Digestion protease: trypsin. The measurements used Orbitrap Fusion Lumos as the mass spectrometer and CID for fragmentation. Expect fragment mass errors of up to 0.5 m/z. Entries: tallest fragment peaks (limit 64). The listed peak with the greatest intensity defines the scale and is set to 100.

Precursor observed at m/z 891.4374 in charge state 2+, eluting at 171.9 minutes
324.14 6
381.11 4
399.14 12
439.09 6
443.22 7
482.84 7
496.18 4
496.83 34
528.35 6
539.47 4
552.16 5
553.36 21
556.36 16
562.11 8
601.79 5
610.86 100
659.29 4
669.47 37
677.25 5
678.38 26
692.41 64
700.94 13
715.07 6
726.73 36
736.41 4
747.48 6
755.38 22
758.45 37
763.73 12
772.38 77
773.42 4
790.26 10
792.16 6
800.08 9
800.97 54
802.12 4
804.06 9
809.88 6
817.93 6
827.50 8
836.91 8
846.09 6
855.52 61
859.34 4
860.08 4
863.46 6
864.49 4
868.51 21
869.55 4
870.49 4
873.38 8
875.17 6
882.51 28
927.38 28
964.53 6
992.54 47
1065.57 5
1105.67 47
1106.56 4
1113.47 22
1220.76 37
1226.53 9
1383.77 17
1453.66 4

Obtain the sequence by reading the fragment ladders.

With m/z 891.4374 and charge 2+, the precursor has a neutral mass of 1780.860 Da.

y-ion series, C-terminus onward, starting at 19.018 (water plus a proton):
y ion 399.14: +380.12 = a stretch that the mass alone does not identify
y ion 562.11: +162.97 = Y
y ion 677.25: +115.14 = D
y ion 790.26: +113.01 = L/I
y ion 927.38: +137.12 = H
y ion 1113.47: +186.09 = a gap that may be W, or A + D, or E + G, or S + V (this step gives no order)
y ion 1226.53: +113.06 = L/I
y ion 1453.66: +227.13 = a gap that may be A + R, or L/I + N, or Q + V (this step gives no order)
Gap between the last y ion and the whole peptide (MH+): 328.21 = V with the terminal +229.16

b ladder as read from the N-terminus, with a proton (1.007) as the base:
b2 443.22: +442.21 = a gap that may be G + R, or N + V, after taking off the terminal +229.16 (this step gives no order)
b3 556.36: +113.14 = L/I
b4 669.47: +113.11 = L/I
b ion 855.52: +186.05 = a gap that may be W, or A + D, or E + G, or S + V (this step gives no order)
b ion 992.54: +137.02 = H
b ion 1105.67: +113.13 = L/I
b ion 1220.76: +115.09 = D
b ion 1383.77: +163.01 = Y
Gap between the last b ion and the whole peptide (MH+, less water): 380.09 = a stretch that the mass alone does not identify

The complement of y 1453.66 lies 114.01 from b 443.22: N

What the steps support is [TMT6plex]-VNLL[186.05]HLDY[380.12]; they leave the rest open. L is written for L/I.

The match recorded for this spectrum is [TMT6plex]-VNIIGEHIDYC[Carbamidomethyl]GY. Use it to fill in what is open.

GE weighs 186.064, for the gap of 186.05.
C[Carbamidomethyl]GY weighs 380.115, for the gap of 380.12.
Peptide mass: 1780.866 Da (calculated).

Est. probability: 99%
Fragment assignments:
y3-18 381.11
y3 399.14
b2 443.22
b7^2 496.83
a3 528.35
b3-17 539.47
b8^2 553.36
b3 556.36
y4 562.11
b9^2 610.86
y5-18 659.29
b4 669.47
y5 677.25
b10^2 692.41
b11^2 772.38
y6 790.26
b12^2 800.97
a6 827.50
b6 855.52
parent-18^2 882.51
y7 927.38
a7 964.53
b7 992.54
b8 1105.67
b8 13C 1106.56
y9 1113.47
b9 1220.76
y10 1226.53
b10 1383.77
y12 1453.66